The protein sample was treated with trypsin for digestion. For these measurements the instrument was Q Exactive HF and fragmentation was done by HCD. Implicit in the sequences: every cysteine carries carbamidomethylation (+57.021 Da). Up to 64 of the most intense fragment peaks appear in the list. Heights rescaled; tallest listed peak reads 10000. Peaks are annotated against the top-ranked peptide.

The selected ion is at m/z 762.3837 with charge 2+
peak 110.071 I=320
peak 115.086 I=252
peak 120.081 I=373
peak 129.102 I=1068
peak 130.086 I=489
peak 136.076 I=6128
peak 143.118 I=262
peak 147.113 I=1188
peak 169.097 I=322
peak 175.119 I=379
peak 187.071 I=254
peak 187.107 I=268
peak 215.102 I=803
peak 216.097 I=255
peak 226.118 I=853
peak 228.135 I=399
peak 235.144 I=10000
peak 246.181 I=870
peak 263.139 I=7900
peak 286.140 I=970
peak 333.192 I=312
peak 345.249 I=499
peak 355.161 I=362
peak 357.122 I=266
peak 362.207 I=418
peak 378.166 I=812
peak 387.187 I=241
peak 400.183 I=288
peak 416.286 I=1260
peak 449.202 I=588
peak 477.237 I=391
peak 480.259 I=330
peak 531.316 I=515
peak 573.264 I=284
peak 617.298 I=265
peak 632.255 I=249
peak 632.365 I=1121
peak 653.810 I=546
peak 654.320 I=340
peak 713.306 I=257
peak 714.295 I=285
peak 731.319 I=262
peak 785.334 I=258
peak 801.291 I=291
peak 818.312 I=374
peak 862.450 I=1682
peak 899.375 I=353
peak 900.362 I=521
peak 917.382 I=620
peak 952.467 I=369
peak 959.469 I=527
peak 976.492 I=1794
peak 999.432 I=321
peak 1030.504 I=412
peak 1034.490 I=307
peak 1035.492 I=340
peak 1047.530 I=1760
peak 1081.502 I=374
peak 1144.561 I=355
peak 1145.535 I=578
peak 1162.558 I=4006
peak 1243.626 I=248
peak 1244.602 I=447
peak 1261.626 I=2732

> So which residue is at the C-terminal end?
K (lysine).

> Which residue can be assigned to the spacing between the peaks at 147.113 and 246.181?
A difference of 99.068 is observed; it matches valine (V), residue mass 99.068.

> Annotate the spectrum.
129.102 [y1-H2O], 130.086 [y1-NH3], 136.076 [immonium Y], 147.113 [y1], 187.071 [int(DA)], 187.107 [int(VD-CO)], 215.102 [int(VD)], 216.097 [int(NT)], 235.144 [a2], 246.181 [y2], 263.139 [b2], 286.140 [int(VDA)], 345.249 [y3], 362.207 [b3], 378.166 [int(YVD)], 387.187 [int(TDAV)], 400.183 [int(VDAN)], 416.286 [y4], 449.202 [int(YVDA)], 477.237 [b4], 531.316 [y5], 573.264 [y11-NH3 2+], 632.365 [y6], 862.450 [y8], 959.469 [y9-NH3], 976.492 [y9], 1030.504 [y10-NH3], 1047.530 [y10], 1145.535 [y11-NH3], 1162.558 [y11], 1243.626 [y12-H2O], 1244.602 [y12-NH3], 1261.626 [y12]

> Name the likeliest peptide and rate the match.
VYVDANTETDAVVK (very high, 99%)

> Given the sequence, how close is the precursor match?
Error +0.9 ppm vs. calculated m/z 762.3830.